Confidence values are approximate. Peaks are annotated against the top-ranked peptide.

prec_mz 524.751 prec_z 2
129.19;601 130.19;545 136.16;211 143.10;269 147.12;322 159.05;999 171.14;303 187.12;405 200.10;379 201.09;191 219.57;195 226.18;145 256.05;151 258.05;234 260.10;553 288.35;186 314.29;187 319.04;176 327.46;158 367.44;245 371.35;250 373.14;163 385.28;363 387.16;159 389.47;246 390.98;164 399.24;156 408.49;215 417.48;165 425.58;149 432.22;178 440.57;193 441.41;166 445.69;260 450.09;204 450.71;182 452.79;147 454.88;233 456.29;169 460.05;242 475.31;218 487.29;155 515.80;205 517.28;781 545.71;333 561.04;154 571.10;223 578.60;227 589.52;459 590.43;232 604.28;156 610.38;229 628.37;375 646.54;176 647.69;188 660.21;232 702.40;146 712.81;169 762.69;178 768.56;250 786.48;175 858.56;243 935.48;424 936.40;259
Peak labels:
129.19 y1-H2O
147.12 y1
159.05 W immonium
260.10 y2
385.28 b3-H2O
515.80 parent-H2O++
517.28 y5
660.21 b6
Peptide: ESWEGAELK
Reliability: very high
Could also be: none
PTMs: none
Elemental formula: C46H69N11O17
Theoretical neutral mass: 1047.4873 Da
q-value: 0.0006
Residues the ladder does not order: E1-E4, G5-A6

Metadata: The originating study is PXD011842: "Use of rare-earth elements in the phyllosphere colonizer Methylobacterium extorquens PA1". The analysed material came from Methylorubrum extorquens PA1. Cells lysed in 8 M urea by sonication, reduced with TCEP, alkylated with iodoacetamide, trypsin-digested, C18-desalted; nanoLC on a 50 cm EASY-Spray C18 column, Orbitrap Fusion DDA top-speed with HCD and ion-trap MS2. Recorded for this sample: strain: PA1; material: bacterial cells. Proteolysis was carried out with trypsin. The instrument was Orbitrap Fusion, and the fragmentation method was HCD. MS2 resolution: low (0.5 m/z tolerance).